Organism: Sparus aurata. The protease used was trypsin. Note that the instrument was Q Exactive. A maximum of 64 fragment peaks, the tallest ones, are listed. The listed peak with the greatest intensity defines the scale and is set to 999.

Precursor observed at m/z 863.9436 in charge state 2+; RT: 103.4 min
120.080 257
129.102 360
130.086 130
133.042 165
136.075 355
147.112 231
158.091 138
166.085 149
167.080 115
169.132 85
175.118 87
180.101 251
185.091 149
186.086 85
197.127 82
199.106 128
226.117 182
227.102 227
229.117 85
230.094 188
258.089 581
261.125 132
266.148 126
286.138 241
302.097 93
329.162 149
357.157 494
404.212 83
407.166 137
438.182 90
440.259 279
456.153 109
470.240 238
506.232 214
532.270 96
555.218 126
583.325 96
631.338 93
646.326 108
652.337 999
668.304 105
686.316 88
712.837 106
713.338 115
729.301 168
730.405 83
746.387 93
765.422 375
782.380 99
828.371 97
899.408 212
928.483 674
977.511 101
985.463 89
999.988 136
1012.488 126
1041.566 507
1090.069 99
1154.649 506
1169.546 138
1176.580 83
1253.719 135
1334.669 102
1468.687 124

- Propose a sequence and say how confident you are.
  ESPC(cam)VLLYIPDGHVK, probability 0.99

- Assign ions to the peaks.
  y6 at 652.337, y8 at 928.483, y9 at 1041.566, y10 at 1154.649, PC(cam)V internal at 357.157, y7 at 765.422, y1-18 at 129.102, immonium Y at 136.075, y4 at 440.259, a3 at 286.138, PC(cam)VL internal at 470.240, y1 at 147.112, PDGHV internal at 506.232, immonium C(cam) at 133.042, PDGH internal at 407.166, y11 at 1253.719, y1-17 at 130.086, b5-18 at 555.218, b4-18 at 456.153, b6-18 at 668.304, PC(cam)VLL internal at 583.325, PC(cam)VLLY internal at 746.387, b6 at 686.316

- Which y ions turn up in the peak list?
  y1, y4, y6, y7, y8, y9, y10 and y11.

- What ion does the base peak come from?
  The peak at m/z 652.337 is the ion y6, which here means the last 6 residues (PDGHVK), charge 1+.

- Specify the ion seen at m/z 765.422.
  At m/z 765.422: y7, corresponding to the last 7 residues (IPDGHVK), charge 1+.